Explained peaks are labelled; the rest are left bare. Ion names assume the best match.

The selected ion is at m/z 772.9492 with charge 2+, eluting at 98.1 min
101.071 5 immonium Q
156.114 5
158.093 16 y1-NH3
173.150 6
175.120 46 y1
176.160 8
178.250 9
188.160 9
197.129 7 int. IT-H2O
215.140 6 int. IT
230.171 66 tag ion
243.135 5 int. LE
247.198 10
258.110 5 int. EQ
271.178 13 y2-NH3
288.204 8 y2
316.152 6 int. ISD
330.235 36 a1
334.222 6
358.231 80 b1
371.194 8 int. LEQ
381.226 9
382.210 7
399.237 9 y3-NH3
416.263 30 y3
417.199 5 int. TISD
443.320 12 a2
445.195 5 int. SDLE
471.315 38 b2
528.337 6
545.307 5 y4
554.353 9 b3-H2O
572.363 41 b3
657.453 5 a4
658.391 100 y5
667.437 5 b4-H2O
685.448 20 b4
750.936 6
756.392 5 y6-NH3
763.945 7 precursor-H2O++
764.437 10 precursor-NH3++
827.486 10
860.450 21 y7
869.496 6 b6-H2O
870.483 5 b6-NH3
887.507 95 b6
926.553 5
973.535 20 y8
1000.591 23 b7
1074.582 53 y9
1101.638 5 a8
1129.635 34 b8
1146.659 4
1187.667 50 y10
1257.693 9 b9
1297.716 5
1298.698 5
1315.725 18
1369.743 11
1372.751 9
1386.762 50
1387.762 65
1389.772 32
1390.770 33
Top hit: [TMT6plex]-QITISDLEQLR
Match probability: 99%
Formula: C64[13C]4H118N17[15N]O22
Calculated monoisotopic mass: 1543.8773 Da
Mass error: +4.3 ppm
Intensity explained: 74%
From protein: Transcriptional regulator, Crp/Fnr family (Dhaf_2762, B8FWH5)
Residues: 214-224
Organism: Desulfitobacterium hafniense
Precursor neutral mass: 1543.884 Da
Stretches of unproven order: S5-D6

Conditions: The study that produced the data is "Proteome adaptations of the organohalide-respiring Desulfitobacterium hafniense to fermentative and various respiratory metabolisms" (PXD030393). This sample is of Desulfitobacterium hafniense DCB-2 origin. Experimental condition: strain: DCB-2; material: cells; extract: OFF-Gel peptide fraction; fraction: 02. Digested with trypsin. Tandem mass spectra were obtained on Orbitrap Fusion Lumos by means of HCD fragmentation.